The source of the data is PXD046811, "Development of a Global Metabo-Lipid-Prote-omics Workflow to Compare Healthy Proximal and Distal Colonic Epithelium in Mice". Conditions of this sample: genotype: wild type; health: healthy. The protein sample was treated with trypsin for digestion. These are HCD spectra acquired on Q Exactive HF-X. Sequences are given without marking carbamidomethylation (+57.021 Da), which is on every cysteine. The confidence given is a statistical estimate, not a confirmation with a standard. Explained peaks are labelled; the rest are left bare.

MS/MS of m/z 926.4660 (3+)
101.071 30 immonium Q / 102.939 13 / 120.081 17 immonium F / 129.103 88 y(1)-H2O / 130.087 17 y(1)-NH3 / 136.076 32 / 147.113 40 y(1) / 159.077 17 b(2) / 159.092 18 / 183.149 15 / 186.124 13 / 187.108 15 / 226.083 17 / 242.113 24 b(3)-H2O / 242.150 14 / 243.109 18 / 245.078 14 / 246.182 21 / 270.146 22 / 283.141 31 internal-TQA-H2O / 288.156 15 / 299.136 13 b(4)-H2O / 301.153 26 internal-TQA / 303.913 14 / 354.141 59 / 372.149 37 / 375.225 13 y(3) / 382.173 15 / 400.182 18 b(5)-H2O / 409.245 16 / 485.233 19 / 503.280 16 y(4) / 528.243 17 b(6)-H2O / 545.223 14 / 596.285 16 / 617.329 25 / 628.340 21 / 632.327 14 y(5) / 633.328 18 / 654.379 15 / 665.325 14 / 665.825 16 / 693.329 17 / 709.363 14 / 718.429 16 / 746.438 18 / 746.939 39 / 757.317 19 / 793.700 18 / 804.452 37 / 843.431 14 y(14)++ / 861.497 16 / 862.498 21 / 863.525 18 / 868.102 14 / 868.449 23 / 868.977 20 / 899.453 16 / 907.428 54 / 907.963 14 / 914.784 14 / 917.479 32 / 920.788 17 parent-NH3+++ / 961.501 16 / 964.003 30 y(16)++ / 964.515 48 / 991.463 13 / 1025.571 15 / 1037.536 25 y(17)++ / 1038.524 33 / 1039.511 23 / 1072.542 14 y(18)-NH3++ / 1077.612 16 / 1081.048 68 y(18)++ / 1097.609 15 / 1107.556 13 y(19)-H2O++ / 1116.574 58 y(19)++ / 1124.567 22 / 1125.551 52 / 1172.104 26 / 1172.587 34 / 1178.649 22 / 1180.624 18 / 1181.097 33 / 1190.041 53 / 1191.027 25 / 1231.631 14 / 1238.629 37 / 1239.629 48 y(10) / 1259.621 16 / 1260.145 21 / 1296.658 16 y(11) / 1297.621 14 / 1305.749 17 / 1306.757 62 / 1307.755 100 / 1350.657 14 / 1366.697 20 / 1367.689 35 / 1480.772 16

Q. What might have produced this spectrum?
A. GTTGTQASFLQLFEGDHQKVEQLDK, 99%

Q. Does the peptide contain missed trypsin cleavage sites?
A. 1, namely after K19.

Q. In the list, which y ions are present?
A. y1, y3, y4, y5, y10, y11, y14, y16, y17, y18 and y19.

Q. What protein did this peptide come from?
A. Adenylosuccinate lyase (Adsl, P54822), residues 200 to 224.